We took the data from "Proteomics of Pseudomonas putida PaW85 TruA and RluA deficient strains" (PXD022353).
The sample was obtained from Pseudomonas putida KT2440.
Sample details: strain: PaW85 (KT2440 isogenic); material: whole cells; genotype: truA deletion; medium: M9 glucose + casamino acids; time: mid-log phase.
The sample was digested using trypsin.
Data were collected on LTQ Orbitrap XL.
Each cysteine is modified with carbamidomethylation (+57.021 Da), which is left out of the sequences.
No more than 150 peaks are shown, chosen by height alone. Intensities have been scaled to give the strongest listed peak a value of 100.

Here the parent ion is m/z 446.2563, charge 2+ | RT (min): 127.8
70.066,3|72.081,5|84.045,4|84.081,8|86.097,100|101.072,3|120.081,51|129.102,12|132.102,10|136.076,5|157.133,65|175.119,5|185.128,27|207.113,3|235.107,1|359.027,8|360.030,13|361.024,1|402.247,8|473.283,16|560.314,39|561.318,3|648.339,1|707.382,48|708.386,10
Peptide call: ALFSALNR [99%]
Molecular formula: C40H66N12O11; Theoretical neutral mass: 890.4974 Da; Error: +0.7 ppm; Matched intensity: 84%; Cleavages seen: 5 of 7; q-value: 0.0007; Source protein: 2-isopropylmalate synthase (leuA, Q88P28); Order not fixed by the main ion series: A1-L2, L6-N7
Annotated peaks: [(86.097, "imm. L/I"), (157.133, "a(2)"), (120.081, "imm. F"), (707.382, "y(6)"), (560.314, "y(5)"), (185.128, "b(2)"), (473.283, "y(4)"), (708.386, "y(6)+i"), (402.247, "y(3)"), (175.119, "y(1)"), (561.318, "y(5)+i"), (207.113, "FS-CO internal"), (235.107, "FS internal")]